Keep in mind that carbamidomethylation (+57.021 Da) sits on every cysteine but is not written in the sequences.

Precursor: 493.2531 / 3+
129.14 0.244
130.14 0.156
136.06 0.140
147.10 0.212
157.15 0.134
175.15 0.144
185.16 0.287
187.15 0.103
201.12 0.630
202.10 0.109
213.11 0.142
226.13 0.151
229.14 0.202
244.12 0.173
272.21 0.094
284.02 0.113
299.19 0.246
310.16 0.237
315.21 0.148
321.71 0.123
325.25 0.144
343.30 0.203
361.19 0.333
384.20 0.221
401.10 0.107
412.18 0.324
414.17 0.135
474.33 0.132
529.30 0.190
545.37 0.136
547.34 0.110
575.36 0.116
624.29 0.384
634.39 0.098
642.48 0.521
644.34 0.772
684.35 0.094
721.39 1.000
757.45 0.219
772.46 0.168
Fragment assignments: 147.10 y1 +K, 310.16 y2 +Y, 624.29 y5 +SNL, 721.39 y6 +P, 361.19 y6²⁺, 244.12 b2 +DK, 343.30 b3 +V, 414.17 b4 +A, 529.30 b5 +D, 644.34 b6 +D, 757.45 b7 +L, 129.14 y1-H2O, 226.13 b2-H2O, 325.25 b3-H2O, 315.21 a3, 136.06 immonium Y
Rank 1: DKVADDLPSNLYK
Match confidence: near certain, 99%
Chemical formula: C65H104N16O23
Calculated monoisotopic mass: 1476.7460 Da
Error: -5.8 ppm
Bonds covered: 9 of 12
From protein: Photosynthesis system II assembly factor Ycf48/Hcf136-like domain-containing protein (AB1Y20_020750, A0AB34K0B2)
Location: 357-369
Taxon: Prymnesium parvum
Measured neutral mass: 1476.737 Da

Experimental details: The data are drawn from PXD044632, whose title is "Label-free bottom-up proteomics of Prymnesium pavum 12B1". The sample was obtained from Prymnesium parvum. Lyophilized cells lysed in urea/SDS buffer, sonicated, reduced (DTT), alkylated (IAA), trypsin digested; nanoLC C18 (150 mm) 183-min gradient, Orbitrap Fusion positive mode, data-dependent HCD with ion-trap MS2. The protease here was trypsin. Note that the data were acquired on Orbitrap Fusion with HCD fragmentation. Fragments were measured at unit resolution, so match them within 0.5 m/z.